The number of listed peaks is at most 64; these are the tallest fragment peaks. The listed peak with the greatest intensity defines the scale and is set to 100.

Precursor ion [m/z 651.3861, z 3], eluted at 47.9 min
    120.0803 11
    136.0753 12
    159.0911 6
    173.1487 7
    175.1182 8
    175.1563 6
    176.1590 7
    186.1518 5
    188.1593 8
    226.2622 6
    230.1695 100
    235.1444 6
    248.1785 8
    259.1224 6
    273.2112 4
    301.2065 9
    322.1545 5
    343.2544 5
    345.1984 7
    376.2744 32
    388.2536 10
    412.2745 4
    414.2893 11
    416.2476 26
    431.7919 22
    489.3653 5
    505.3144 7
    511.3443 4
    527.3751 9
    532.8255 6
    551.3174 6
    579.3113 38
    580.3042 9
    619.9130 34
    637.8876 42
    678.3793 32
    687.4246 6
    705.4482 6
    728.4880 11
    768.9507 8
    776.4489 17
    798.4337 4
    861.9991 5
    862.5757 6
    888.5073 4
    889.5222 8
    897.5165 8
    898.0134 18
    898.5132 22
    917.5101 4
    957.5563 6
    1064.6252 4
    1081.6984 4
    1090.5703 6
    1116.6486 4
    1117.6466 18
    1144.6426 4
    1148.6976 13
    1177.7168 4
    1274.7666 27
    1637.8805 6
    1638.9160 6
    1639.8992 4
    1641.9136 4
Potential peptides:
* [+229.1629]-WYVPLSDK[+229.1629]EK[+229.1629] [very strong, 99%]
Modifications: a TMT 6/10/11-plex tag on the N-terminus, a TMT 6/10/11-plex tag on K8 and a TMT 6/10/11-plex tag on K10
Theoretical neutral mass: 1951.1387 Da
Explained intensity: 53%
Bonds covered: 8 of 9
Species: Homo sapiens
What each peak is:
ion	m/z
y1 +K[+229.1629]	376.2744
y2 +E	505.3144
y3 +K[+229.1629]	862.5757
y3++	431.7919
y5 +SD	1064.6252
y5++	532.8255
y6 +L	1177.7168
y7 +P	1274.7666
y7++	637.8876
y8++ +V	687.4246
y9++ +Y	768.9507
b1 +[+229.1629]-W	416.2476
b2 +Y	579.3113
b3 +V	678.3793
b5 +PL	888.5073
b7 +SD	1090.5703
a1	388.2536
a2	551.3174
Imm-Y	136.0753
Imm-W	159.0911
intact tag	230.1695

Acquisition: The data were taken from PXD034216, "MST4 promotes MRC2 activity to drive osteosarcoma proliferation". The sample was taken from Homo sapiens. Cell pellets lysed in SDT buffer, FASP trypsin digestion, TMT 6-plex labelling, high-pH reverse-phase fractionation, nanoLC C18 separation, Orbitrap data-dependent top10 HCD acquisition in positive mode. Sample conditions: strain: SaOS-2; material: osteosarcoma cells; tmt mix: MST4 overexpression and empty vector control, three replicates each. Enzyme used for proteolysis: trypsin. Peptides were fragmented with HCD and the spectra were recorded on Orbitrap Fusion.